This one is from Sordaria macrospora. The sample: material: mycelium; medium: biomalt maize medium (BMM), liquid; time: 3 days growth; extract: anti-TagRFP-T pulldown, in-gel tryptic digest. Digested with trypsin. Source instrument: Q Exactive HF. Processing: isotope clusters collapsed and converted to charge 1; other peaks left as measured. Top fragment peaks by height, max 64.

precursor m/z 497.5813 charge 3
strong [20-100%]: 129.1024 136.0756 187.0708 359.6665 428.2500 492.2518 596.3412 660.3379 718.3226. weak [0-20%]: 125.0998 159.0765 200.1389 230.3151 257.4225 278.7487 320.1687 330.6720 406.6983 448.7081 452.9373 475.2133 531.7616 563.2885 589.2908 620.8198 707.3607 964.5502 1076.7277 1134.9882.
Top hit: NLHSHEIPAPM(+15.99)TK
Confidence: probable, 90%
Modifications: oxidation on M11 | Elemental formula: C64H103N19O20S | Monoisotopic mass: 1489.7347 Da | Precursor mass error: -8.5 ppm | Residues whose order the peaks leave open: N1-H5, P10-K13
Peak labels: 129.1024 = y1-H2O | 200.1389 = a2 | 330.6720 = y6++ | 359.6665 = b6++ | 428.2500 = y4-CH4SO | 475.2133 = y4-NH3 | 492.2518 = y4 | 563.2885 = y5 | 589.2908 = b5 | 596.3412 = y6-CH4SO | 660.3379 = y6 | 718.3226 = b6